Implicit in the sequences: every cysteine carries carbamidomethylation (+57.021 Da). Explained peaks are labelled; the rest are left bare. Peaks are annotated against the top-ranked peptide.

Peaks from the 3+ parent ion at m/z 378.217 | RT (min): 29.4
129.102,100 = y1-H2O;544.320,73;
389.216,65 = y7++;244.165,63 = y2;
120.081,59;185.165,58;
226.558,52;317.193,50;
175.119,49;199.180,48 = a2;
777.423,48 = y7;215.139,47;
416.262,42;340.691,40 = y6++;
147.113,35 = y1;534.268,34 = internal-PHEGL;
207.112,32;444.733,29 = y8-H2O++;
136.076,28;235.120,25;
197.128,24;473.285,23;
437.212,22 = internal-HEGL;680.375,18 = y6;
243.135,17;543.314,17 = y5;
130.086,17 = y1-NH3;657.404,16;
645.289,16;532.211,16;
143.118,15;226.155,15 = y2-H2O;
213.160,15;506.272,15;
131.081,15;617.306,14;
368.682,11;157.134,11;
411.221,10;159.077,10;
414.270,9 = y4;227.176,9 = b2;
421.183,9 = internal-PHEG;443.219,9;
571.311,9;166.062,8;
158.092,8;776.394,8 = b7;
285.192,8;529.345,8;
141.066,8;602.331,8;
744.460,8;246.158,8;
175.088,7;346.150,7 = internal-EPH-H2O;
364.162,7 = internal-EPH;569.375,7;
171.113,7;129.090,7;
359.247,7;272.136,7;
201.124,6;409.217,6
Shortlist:
1) IIEPHEGLPK	99%
Formula: C52H85N13O15; Calculated monoisotopic mass: 1131.6288 Da; Backbone bonds with an ion: 8 of 9; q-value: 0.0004; From protein: AMMECR1 domain-containing protein (Ferpe_1949, H9UEQ5); Residues: 24-33

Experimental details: The sample derives from Fervidobacterium pennivorans DSM 9078. Experimental condition: strain: DSM 9078; genome: CP003260. Digestion was done with trypsin. The instrument used was Orbitrap Exploris 480.